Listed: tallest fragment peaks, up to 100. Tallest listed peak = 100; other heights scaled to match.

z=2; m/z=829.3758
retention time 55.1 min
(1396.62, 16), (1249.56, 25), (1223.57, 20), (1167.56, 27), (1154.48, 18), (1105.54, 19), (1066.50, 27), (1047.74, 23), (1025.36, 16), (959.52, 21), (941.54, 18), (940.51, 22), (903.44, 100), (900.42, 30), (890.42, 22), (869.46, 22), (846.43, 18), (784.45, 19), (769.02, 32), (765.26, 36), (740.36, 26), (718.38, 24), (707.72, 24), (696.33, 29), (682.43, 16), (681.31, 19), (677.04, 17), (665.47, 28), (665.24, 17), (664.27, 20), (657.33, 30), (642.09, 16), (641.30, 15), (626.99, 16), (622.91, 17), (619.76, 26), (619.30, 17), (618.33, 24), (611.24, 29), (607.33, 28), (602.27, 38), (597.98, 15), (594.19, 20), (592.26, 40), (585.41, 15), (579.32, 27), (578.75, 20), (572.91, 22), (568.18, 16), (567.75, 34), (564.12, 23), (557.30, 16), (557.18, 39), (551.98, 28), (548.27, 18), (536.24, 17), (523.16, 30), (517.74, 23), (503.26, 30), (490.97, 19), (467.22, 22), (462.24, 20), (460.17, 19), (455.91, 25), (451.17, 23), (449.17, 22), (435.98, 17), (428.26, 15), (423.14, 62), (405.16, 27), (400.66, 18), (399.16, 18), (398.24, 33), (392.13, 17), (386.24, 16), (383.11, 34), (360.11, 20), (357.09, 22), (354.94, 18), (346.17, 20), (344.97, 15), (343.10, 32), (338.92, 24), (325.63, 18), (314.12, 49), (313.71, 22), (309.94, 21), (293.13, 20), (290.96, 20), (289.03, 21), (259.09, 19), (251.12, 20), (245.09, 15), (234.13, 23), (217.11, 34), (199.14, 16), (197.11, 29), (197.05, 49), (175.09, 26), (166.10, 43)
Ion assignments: y5 at 619.30 | y6 +V at 718.38 | y7 +Q at 846.43 | y8 +G at 903.44 | y9 +Y at 1066.50 | y10 +T at 1167.56 | y11++ +N at 641.30 | y12 +D at 1396.62 | y5-NH3 at 602.27 | b2-NH3 at 245.09 | b3-NH3 at 360.11 | a2 at 234.13
Call: NFDNTYGQVSEDLR
Chance of being right: 90%
Other candidates: nothing close
Modified residues: none
Chemical formula: C70H104N20O27
Theoretical neutral mass: 1656.7380 Da
Matched intensity: 14%
Backbone bonds with an ion: 8 of 13
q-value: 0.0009

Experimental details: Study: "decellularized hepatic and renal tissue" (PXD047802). The sample material stems from Mus musculus. Enzyme: trypsin. The peptides were measured on impact II.